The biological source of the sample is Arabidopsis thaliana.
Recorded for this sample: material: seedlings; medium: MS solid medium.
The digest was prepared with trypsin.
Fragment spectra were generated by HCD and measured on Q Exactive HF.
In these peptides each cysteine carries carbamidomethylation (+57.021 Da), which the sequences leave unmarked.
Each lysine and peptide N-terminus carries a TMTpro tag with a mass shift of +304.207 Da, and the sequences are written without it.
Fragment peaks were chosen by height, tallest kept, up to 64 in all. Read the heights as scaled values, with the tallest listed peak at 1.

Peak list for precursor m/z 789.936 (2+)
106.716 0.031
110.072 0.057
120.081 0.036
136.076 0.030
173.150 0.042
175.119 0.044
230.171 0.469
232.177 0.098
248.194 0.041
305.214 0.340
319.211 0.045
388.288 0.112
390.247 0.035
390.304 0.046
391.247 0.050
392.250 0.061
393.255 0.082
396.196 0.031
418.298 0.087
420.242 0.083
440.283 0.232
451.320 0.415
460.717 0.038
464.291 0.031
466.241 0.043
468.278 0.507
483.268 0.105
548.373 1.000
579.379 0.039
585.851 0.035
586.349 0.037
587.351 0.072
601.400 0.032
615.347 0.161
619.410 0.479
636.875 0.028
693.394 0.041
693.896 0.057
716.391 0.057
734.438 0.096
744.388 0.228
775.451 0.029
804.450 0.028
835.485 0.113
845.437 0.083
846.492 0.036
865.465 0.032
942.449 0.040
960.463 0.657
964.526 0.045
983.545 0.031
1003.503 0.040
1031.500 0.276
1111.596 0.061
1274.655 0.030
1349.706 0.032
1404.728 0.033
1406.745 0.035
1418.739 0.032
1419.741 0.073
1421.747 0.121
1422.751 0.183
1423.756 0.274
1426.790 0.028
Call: YFETDAPK
Est. probability: 0.99
Calculated monoisotopic mass: 1577.8587 Da | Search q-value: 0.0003
Fragment annotation:
451.320 → y1
548.373 → y2
619.410 → y3
734.438 → y4
835.485 → y5
964.526 → y6
1111.596 → y7
468.278 → b1
615.347 → b2
744.388 → b3
845.437 → b4
960.463 → b5
1031.500 → b6
601.400 → y3-H2O
942.449 → b5-H2O
440.283 → a1
587.351 → a2
716.391 → a3
1003.503 → a6
120.081 → imm F
136.076 → imm Y
305.214 → intact tag